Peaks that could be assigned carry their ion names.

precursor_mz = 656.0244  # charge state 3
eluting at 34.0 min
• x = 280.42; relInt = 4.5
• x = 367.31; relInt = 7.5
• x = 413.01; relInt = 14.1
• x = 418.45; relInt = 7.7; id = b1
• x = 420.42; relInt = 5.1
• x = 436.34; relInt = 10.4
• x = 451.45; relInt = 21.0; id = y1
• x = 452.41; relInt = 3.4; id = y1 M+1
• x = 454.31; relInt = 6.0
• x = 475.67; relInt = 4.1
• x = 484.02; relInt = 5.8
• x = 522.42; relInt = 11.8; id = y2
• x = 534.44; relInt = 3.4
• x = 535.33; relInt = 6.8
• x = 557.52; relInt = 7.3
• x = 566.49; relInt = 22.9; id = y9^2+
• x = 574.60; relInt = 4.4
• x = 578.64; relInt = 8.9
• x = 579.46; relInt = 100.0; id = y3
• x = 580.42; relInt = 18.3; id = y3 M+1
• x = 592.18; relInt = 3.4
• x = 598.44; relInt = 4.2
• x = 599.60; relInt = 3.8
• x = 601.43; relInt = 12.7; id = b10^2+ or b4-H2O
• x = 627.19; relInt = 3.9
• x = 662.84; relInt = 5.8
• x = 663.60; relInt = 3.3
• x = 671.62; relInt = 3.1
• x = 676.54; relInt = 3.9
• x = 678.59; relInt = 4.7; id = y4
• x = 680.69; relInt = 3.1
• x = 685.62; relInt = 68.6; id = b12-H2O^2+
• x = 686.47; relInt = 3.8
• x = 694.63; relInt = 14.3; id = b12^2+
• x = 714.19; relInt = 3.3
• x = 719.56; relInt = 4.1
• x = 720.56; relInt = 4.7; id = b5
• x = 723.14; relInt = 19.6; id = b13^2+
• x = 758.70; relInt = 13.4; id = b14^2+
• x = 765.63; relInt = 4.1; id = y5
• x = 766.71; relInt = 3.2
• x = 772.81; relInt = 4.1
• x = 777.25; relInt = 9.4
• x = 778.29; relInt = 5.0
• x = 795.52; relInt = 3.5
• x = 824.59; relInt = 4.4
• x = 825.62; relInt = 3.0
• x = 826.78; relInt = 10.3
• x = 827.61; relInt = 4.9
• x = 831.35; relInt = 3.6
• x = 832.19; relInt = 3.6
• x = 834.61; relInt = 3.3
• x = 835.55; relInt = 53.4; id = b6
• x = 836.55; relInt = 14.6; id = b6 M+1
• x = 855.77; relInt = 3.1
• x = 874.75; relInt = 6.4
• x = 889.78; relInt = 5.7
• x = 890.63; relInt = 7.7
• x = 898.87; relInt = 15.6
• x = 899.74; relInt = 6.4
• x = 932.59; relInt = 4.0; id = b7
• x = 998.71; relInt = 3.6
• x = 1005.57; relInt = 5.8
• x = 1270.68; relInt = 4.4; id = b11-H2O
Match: (+304.21)-IGGSTDPPGDSVGAK(+304.21) (confidence 99%)
Modifications: an iTRAQ 8-plex tag on the N-terminus and an iTRAQ 8-plex tag on K15
Formula: C70[13C]14H140N22[15N]2O29
Calculated mass: 1965.0628 Da
Precursor error: -5.8 ppm
Observed mass: 1965.051 Da
Order not fixed by the main ion series: G2-T5, P8-D10

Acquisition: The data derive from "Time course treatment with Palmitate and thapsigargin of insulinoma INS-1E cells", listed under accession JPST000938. Species of origin: Rattus rattus. Digested with trypsin. Instrument: LTQ Orbitrap Velos (fragmentation by CID). Expect fragment mass errors of up to 0.5 m/z.